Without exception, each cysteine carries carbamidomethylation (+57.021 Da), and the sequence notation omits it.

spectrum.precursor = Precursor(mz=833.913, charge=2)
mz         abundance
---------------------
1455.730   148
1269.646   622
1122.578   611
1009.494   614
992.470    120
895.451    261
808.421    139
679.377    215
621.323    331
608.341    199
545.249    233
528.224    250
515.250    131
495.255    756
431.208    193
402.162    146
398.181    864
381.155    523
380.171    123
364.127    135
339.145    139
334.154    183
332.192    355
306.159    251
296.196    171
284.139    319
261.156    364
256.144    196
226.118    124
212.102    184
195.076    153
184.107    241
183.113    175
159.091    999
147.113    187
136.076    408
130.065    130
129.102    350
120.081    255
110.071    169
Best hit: NPWFINSEAIYANK [almost certain, 99%]
Chemical formula: C78H111N19O22 | Monoisotopic mass: 1665.8151 Da | Share of listed intensity explained: 87% | Cleavages seen: 12 of 13 | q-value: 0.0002 | Order taken from the database: N1-P2
Marked peaks: 147.113 y1; 261.156 y2; 332.192 y3; 495.255 y4; 608.341 y5; 679.377 y6; 808.421 y7; 895.451 y8; 1009.494 y9; 1122.578 y10; 1269.646 y11; 1455.730 y12; 212.102 b2; 398.181 b3; 545.249 b4; 129.102 y1-H2O; 992.470 y9-NH3; 195.076 b2-NH3; 380.171 b3-H2O; 381.155 b3-NH3; 528.224 b4-NH3; 184.107 a2; 256.144 int PW-CO; 284.139 int PW; 306.159 int WF-CO; 334.154 int WF; 402.162 int NSEA; 431.208 int PWF; 120.081 imm. F; 136.076 imm. Y; 159.091 imm. W

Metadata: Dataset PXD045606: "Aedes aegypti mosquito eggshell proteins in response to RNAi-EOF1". Source organism: Aedes aegypti aegypti. Sample details: material: eggshell from mature ovarian follicles; extract: 6 M guanidine hydrochloride extraction, gel band; time: 4 days after blood meal. The peptides result from digestion with trypsin. Measured on Q Exactive Plus.